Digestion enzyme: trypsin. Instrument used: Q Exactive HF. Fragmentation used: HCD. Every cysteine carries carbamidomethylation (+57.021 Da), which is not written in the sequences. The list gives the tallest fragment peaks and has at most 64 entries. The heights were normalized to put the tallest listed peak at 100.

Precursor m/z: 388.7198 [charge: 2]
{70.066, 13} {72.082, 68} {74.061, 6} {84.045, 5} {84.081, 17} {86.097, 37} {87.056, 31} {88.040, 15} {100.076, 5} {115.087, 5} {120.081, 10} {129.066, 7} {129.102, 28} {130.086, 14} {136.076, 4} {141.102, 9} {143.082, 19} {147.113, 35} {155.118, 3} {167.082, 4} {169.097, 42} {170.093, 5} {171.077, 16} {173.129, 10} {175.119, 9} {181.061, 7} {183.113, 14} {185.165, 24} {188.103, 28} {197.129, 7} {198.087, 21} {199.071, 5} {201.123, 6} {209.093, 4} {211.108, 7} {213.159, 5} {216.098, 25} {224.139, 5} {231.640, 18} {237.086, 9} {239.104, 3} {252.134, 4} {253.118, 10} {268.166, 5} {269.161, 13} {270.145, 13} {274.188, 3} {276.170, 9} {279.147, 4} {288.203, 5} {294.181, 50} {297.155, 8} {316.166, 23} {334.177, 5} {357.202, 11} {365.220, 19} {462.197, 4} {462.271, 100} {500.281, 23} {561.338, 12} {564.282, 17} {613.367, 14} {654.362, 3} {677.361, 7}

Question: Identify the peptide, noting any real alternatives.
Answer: NTVPAFK (confidence 0.99)

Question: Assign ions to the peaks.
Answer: 70.07 = immonium P | 72.08 = immonium V | 74.06 = immonium T | 84.08 = immonium K-NH3 | 87.06 = a1 | 120.08 = immonium F | 129.10 = y1-H2O | 130.09 = y1-NH3 | 141.10 = internal PA-CO | 147.11 = y1 | 169.10 = internal PA | 173.13 = internal TV-CO | 183.11 = internal TV-H2O | 188.10 = a2 | 197.13 = internal VP | 198.09 = b2-H2O | 199.07 = b2-NH3 | 201.12 = internal TV | 216.10 = b2 | 231.64 = y4(2+) | 268.17 = internal VPA | 276.17 = y2-H2O | 294.18 = y2 | 297.16 = b3-H2O | 316.17 = internal PAF | 365.22 = y3 | 462.27 = y4 | 561.34 = y5

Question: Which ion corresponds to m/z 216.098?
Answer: Ion: b2. m/z: 216.098. Corresponds to the first 2 residues (NT), charge 1+.